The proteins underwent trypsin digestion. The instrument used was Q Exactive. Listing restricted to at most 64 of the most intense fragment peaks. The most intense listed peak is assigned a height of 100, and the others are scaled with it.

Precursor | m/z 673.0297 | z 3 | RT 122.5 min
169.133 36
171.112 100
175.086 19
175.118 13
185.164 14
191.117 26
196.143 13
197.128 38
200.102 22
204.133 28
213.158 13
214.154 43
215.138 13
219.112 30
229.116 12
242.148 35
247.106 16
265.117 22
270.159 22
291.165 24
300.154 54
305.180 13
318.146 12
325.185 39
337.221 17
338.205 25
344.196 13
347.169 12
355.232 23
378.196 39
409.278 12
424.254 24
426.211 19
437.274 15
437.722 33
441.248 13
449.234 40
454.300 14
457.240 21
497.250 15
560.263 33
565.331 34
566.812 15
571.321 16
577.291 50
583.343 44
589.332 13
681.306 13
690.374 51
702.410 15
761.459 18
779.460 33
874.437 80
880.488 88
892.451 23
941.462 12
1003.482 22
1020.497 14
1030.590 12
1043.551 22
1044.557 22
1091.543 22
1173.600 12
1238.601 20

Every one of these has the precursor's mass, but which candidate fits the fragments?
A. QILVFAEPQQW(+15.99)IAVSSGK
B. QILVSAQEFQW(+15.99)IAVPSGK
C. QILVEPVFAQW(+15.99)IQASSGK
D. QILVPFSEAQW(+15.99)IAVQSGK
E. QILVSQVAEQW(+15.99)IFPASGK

Option C: QILVEPVFAQW(+15.99)IQASSGK. Series b and y, matched ions: 6 for A, 5 for B, 15 for C, 7 for D and 5 for E.

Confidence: probable
Interpreted peaks: 874.44 -> y8-H2O, 690.37 -> y7, 577.29 -> y6, 583.34 -> b5, 214.15 -> a2, 449.23 -> y5, 378.20 -> y4, 197.13 -> int(PV), 169.13 -> int(PV-CO), 242.15 -> b2, 565.33 -> b5-H2O, 437.72 -> y8-H2O++, 779.46 -> b7, 560.26 -> y6-NH3, 219.11 -> int(FA), 204.13 -> y2, 191.12 -> int(FA-CO), 338.21 -> b3-NH3, 291.17 -> y3, 355.23 -> b3, 892.45 -> y8, 200.10 -> int(AQ), 1091.54 -> y10, 1003.48 -> y9-NH3, 1238.60 -> y11, 761.46 -> b7-H2O, 337.22 -> b3-H2O, 437.27 -> b4-NH3, 185.16 -> int(LV-CO), 454.30 -> b4, 1020.50 -> y9, 213.16 -> int(LV), 344.20 -> int(PVF), 347.17 -> int(FAQ), 229.12 -> int(VE)